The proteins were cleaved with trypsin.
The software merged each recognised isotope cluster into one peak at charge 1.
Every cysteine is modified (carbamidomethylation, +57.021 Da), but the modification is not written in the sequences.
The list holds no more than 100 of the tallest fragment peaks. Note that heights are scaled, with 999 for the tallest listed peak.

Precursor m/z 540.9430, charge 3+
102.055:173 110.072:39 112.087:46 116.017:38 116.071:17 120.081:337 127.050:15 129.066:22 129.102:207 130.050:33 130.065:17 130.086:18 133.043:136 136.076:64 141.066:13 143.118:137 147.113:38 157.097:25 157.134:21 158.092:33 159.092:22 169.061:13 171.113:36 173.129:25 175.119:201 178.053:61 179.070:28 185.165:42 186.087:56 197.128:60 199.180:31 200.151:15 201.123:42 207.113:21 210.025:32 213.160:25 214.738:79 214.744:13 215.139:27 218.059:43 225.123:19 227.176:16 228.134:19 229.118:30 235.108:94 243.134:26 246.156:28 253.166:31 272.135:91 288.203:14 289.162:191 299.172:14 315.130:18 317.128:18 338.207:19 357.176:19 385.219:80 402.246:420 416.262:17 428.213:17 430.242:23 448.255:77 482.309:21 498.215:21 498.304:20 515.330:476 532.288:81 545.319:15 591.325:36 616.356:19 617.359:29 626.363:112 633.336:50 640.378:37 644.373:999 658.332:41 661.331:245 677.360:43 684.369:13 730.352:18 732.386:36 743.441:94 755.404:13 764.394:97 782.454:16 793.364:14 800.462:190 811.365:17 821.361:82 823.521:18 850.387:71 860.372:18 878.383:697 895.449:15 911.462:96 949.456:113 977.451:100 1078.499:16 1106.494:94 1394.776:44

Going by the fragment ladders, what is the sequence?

Converting the precursor at m/z 540.9430 (3+) to neutral mass gives 1619.807 Da.

The y series goes from the C-terminus, and its starting value is water plus a proton (19.018):
y1 175.119: +156.101 = R
y2 289.162: +114.043 = N
y3 402.246: +113.084 = L/I
y4 515.330: +113.084 = L/I
y5 644.373: +129.043 = E
y6 743.441: +99.068 = V
y7 800.462: +57.021 = G
Gap between the last y ion and the whole peptide (MH+): 820.35 = an unresolved gap

b ladder, read from the N-terminal end, beginning with a proton (1.007):
b ion 385.219: +384.212 = an unresolved gap
b ion 532.288: +147.069 = F
b ion 661.331: +129.043 = E
b ion 821.361: +160.030 = C(+57.02)
b ion 878.383: +57.022 = G
b ion 977.451: +99.068 = V
b ion 1106.494: +129.043 = E

Reading, N- to C-terminus: [384.212]FECGVELLNR (unresolved stretches are given as masses). Any L could be I.

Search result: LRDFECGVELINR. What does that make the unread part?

- LRD: calculated 384.212, observed 384.212
Whole peptide: calculated 1619.809 Da, measured 1619.807.

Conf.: 0.99
Annotation:
102.055,immonium E
112.087,immonium R-NH3
120.081,immonium F
129.102,int. GV-CO
133.043,immonium C(cam)
157.097,int. GV
158.092,y1-NH3
175.119,y1
199.180,int. LI-CO
201.123,int. VE-CO
215.139,int. EL-CO
218.059,int. CG
225.123,int. EL-H2O
227.176,int. LI
228.134,int. IN
229.118,int. VE
243.134,int. EL
253.166,b2-NH3
272.135,y2-NH3
289.162,y2
317.128,int. CGV
385.219,b3
402.246,y3
498.304,y4-NH3
515.330,y4
532.288,b4
626.363,y5-H2O
633.336,a5
644.373,y5
661.331,b5
743.441,y6
782.454,y7-H2O
793.364,a6
800.462,y7
821.361,b6
850.387,a7
860.372,b7-H2O
878.383,b7
949.456,a8
977.451,b8
1078.499,a9
1106.494,b9